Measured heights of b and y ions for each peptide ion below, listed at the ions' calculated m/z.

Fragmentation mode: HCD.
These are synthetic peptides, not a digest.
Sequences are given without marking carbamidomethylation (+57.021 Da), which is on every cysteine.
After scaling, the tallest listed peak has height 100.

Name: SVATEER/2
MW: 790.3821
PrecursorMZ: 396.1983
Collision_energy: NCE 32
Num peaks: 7
175.119 18 y1
187.108 23 b2
258.145 2 b3
304.162 23 y2
433.204 7 y3
534.252 17 y4
605.289 100 y5

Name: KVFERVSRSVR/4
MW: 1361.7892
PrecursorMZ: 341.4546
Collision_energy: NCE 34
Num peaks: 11
175.119 7 y1
274.187 1 y2
287.179 7 y7+++
302.680 3 y5++
330.193 2 y8+++
352.214 4 y6++
361.219 4 y3
379.216 33 y9+++
412.239 100 y10+++
494.786 1 y8++
568.320 3 y9++

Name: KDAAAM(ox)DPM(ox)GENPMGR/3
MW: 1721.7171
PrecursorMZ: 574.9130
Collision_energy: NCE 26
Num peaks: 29
175.119 4 y1
230.620 8 y4++
232.140 8 y2
287.642 2 y5++
302.642 3 b6++
315.166 6 b3
360.155 7 b7++
363.181 1 y3
386.203 7 b4
408.681 24 b8++
454.192 2 y8++
457.241 9 b5
460.234 38 y4
482.199 8 b9++
502.718 88 y9++
510.710 10 b10++
560.232 6 y10++
574.277 100 y5
604.276 10 b6
632.253 6 b12++
633.749 2 y11++
703.319 10 y6
719.303 73 b7
760.341 41 y7
816.356 7 b8
907.376 8 y8
963.391 6 b9
1004.429 8 y9
1263.498 2 b12

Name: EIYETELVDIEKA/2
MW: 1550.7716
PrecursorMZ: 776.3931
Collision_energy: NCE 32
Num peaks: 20
218.150 56 y2
243.134 100 b2
347.193 33 y3
406.197 20 b3
460.277 33 y4
509.277 2 y9++
535.240 10 b4
575.304 74 y5
636.288 14 b5
655.330 2 y11++
674.372 44 y6
765.330 6 b6
787.456 44 y7
878.414 3 b7
916.499 36 y8
977.483 2 b8
1017.546 78 y9
1092.510 3 b9
1146.589 36 y10
1309.652 55 y11

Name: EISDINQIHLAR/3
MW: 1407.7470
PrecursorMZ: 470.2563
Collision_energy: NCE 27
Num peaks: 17
175.119 6 y1
243.134 7 b2
246.156 11 y2
248.653 3 y4++
305.195 5 y5++
359.240 15 y3
369.224 7 y6++
426.246 63 y7++
482.788 60 y8++
496.299 44 y4
540.301 35 y9++
583.817 100 y10++
609.383 23 y5
640.359 3 y11++
737.442 14 y6
851.485 21 y7
964.569 2 y8

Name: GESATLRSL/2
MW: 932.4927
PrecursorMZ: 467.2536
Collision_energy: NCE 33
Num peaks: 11
132.102 3 y1
187.071 48 b2
219.134 4 y2
274.103 10 b3
295.187 3 y5++
375.235 19 y3
488.319 34 y4
589.367 85 y5
660.404 39 y6
715.373 3 b7
747.436 100 y7